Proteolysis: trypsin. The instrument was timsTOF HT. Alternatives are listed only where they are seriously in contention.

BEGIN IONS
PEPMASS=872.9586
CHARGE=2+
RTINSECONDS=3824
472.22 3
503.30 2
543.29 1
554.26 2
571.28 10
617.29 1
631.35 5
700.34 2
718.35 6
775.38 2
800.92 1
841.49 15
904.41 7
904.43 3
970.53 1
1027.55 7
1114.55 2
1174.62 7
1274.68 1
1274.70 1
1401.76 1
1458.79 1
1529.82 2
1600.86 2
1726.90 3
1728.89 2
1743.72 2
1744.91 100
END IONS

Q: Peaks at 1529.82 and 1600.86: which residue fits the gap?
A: The interval measures 71.04 and matches alanine (A), residue mass 71.04.

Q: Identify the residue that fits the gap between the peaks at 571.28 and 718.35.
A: The gap comes to 147.07. The residue that fits is phenylalanine (F), residue mass 147.07.

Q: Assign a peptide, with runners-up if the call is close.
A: SGAAGQVFGEPIGAQSLR [99%]

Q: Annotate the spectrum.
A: 472.22 = b6+, 503.30 = y4+, 543.29 = a7+, 554.26 = b7-NH3+, 571.28 = b7+, 631.35 = y6+, 700.34 = b8-H2O+, 718.35 = b8+, 775.38 = b9+, 800.92 = y16++, 841.49 = y8+, 904.41 = b10+, 970.53 = y9+, 1027.55 = y10+, 1114.55 = b12+, 1174.62 = y11+, 1401.76 = y13+, 1458.79 = y14+, 1529.82 = y15+, 1600.86 = y16+, 1744.91 = prec+

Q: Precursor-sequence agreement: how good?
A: The m/z should be 872.9525 in theory, so the error is +7.0 ppm.

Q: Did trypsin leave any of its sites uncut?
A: No missed cleavages.